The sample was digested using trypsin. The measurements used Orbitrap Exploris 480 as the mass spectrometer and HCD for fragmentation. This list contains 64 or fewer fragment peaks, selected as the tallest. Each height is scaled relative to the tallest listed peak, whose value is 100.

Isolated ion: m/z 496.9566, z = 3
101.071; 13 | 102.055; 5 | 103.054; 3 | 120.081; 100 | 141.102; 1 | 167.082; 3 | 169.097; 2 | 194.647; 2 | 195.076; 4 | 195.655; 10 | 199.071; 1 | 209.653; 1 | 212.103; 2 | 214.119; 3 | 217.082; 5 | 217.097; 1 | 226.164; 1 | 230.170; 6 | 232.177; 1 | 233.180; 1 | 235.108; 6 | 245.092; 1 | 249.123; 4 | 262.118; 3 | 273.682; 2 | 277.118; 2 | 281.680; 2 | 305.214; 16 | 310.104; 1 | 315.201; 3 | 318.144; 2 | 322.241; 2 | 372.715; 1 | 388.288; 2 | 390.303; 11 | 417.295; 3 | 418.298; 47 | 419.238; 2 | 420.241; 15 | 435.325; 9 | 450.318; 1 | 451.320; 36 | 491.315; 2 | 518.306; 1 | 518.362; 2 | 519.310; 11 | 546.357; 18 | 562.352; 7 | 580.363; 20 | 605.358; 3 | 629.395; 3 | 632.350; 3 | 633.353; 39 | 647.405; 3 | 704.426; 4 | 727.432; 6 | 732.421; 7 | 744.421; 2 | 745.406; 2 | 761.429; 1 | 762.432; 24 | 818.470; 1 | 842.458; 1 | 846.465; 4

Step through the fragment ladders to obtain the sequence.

Precursor m/z 496.9566 at 3+ works out to 1487.848 Da neutral mass.

Start at 19.018 (water plus a proton) and follow the y series from the C-terminus:
y1 451.320: +432.302 = K(+304.21)
y2 580.363: +129.043 = E
y3 727.432: +147.069 = F
y4 842.458: +115.026 = D
The whole peptide (MH+) lies 646.40 above the last y ion, matching a gap (could be R + W, after taking off the terminal +304.21, in either order)

b ions in order from the N-terminus, measured from a proton (1.007):
b1 418.298: +417.291 = L/I with the terminal +304.21
b2 546.357: +128.059 = Q
b3 647.405: +101.048 = T
b4 762.432: +115.027 = D
From the last b ion to the whole peptide (MH+ - H2O): 708.41 = residues not identified by this step

Record: peptide (tmtpro)-IQTDFEK(tmtpro), matched; mass 1487.848 Da, calculated. These steps cannot tell L from I.

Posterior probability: 99%
Fragment assignments: 101.07 immonium Q, 102.06 immonium E, 120.08 immonium F, 199.07 int(TD-H2O), 217.08 int(TD), 226.16 y1^2, 249.12 int(FE-CO), 277.12 int(FE), 281.68 y2-H2O^2, 305.21 tag ion, 390.30 a1, 418.30 b1, 451.32 y1, 518.36 a2, 546.36 b2, 562.35 y2-H2O, 580.36 y2, 629.40 b3-H2O, 647.41 b3, 727.43 y3, 744.42 b4-H2O, 745.41 b4-NH3, 762.43 b4, 842.46 y4